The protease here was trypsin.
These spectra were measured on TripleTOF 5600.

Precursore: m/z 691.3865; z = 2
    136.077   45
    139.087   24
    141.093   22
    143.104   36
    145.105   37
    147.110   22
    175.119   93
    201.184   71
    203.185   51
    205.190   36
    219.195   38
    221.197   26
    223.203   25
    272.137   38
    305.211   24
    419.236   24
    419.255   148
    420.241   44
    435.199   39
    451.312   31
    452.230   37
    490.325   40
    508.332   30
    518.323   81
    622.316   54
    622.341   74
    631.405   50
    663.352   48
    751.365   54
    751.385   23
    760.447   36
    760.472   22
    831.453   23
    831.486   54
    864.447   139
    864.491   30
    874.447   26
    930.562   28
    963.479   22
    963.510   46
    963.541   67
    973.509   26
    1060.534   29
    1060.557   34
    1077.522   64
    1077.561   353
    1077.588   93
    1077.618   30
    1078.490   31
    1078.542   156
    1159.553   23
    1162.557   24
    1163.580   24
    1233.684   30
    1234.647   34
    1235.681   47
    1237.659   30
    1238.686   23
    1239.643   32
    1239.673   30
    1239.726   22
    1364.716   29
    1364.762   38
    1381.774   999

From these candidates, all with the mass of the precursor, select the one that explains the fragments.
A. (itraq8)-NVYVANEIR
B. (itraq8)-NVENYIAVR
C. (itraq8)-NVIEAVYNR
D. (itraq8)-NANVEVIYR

Answer: C
How many b and y ions match? 5 for A, 5 for B, 12 for C and 3 for D.

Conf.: 0.99
Peak labels: y1 = 175.119; y3 = 452.230; y5 = 622.341; y6 = 751.365; y7 = 864.447; y8 = 963.541; b1 = 419.255; b2 = 518.323; b3 = 631.405; b4 = 760.447; b5 = 831.486; b6 = 930.562; y2-NH3 = 272.137; y3-NH3 = 435.199; a2 = 490.325; precursor = 1381.774; imm Y = 136.077; intact tag = 305.211